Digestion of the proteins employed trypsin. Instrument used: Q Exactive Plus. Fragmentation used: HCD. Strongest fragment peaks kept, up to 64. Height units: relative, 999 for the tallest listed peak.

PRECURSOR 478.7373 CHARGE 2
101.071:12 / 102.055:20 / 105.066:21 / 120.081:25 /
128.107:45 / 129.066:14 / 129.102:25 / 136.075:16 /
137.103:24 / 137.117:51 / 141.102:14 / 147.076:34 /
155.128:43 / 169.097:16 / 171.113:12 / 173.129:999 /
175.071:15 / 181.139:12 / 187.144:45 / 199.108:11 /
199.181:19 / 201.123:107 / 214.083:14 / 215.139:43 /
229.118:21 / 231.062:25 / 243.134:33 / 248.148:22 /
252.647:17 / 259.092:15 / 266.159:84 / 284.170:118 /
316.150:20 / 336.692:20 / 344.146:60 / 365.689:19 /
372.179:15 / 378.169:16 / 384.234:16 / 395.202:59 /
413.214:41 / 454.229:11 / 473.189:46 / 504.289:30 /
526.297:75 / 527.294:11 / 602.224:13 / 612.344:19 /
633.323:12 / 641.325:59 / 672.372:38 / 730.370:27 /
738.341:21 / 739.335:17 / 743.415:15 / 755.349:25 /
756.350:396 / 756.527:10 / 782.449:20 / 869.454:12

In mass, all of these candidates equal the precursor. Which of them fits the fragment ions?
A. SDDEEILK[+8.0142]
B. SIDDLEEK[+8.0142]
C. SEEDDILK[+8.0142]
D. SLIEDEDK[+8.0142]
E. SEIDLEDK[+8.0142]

SIDDLEEK[+8.0142], option B. b and y ions matched in the spectrum: 1 for A, 8 for B, 1 for C, 3 for D and 1 for E.

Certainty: 0.99
Fragment annotation:
m/z 173.129: a2
m/z 756.350: y6
m/z 284.170: y2
m/z 201.123: b2
m/z 266.159: y2-H2O
m/z 526.297: y4
m/z 344.146: IDD internal
m/z 395.202: y3-H2O
m/z 641.325: y5
m/z 137.117: y1-H2O
m/z 473.189: DDLE internal
m/z 215.139: LE-CO internal
m/z 155.128: y1
m/z 413.214: y3
m/z 243.134: LE internal
m/z 231.062: DD internal
m/z 738.341: y6-H2O
m/z 229.118: ID internal
m/z 102.055: E immonium
m/z 316.150: b3
m/z 259.092: EE internal
m/z 372.179: LEE internal